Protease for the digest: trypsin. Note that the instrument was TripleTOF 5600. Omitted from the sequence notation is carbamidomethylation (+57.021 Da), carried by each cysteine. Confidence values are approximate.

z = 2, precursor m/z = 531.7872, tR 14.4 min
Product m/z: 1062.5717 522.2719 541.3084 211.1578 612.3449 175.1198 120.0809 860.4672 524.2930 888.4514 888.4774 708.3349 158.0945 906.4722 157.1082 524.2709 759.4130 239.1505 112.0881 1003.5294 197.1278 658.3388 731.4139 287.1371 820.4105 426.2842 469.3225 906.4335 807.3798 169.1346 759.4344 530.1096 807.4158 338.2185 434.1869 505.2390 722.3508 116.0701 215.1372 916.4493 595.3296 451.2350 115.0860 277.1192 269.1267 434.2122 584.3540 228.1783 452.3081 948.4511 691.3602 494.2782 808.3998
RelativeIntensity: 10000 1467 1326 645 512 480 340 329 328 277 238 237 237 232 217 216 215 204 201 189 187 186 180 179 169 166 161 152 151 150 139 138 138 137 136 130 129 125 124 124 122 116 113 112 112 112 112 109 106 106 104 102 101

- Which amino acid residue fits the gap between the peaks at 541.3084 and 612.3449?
  The spacing of 71.0365 matches alanine (A), whose residue mass is 71.0371.

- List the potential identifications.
  1. RVVADAFER (high)

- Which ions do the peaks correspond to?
  112.0881: R-17 immonium; 120.0809: F immonium; 157.1082: y1-18; 158.0945: y1-17; 175.1198: y1; 228.1783: a2; 239.1505: b2-17; 287.1371: y2-17; 338.2185: b3-17; 426.2842: b4; 434.2122: y3-17; 451.2350: y3; 505.2390: y4-17; 522.2719: y4; 524.2930: b5-17; 541.3084: b5; 584.3540: a6; 595.3296: b6-17; 612.3449: b6; 708.3349: y6; 731.4139: a7; 759.4130: b7; 807.4158: y7; 860.4672: a8; 888.4514: b8; 906.4722: y8; 1062.5717: prec